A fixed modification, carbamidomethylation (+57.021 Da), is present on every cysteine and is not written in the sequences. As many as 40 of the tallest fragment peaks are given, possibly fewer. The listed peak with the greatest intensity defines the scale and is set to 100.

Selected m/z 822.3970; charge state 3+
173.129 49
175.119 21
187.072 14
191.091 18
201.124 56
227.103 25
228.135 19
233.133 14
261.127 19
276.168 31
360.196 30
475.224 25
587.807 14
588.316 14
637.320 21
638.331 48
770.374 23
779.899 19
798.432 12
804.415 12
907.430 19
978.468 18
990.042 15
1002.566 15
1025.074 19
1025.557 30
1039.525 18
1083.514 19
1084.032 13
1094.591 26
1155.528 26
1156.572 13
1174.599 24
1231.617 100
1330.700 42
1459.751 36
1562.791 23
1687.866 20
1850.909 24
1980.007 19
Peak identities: 173.13 [a2] | 175.12 [y1] | 187.07 [internal GE] | 201.12 [b2] | 587.81 [y11++] | 770.37 [y7] | 779.90 [y15++] | 907.43 [y8] | 978.47 [y9] | 1083.51 [y20++] | 1174.60 [y11] | 1231.62 [y12] | 1330.70 [y13] | 1459.75 [y14] | 1687.87 [y16] | 1850.91 [y17]
Likeliest peptide: SLVGEEYEVEVGPVAHGGHCIAR
P(correct): 99%
Other possibilities: n/a
Mods: only the fixed ones | Calculated mass: 2464.1805 Da | Matched intensity: 50% | Backbone bonds with an ion: 13 of 22 | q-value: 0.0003 | Protein match: RNA methyltransferase (SRIMR7_09785, A0ABY3Z1S0) | Precursor neutral mass: 2464.169 Da | Order not fixed by the main ion series: S1-L2, G4-E6, P13-V14, G17-A22

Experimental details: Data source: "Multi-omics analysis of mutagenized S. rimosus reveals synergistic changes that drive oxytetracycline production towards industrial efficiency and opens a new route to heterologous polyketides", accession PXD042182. This one is from Streptomyces rimosus subsp. rimosus. Experimental condition: material: cells. Enzyme: trypsin. Instrument for these spectra: Q Exactive HF. Where isotope peaks gave a fragment's charge, it was converted to its singly charged m/z.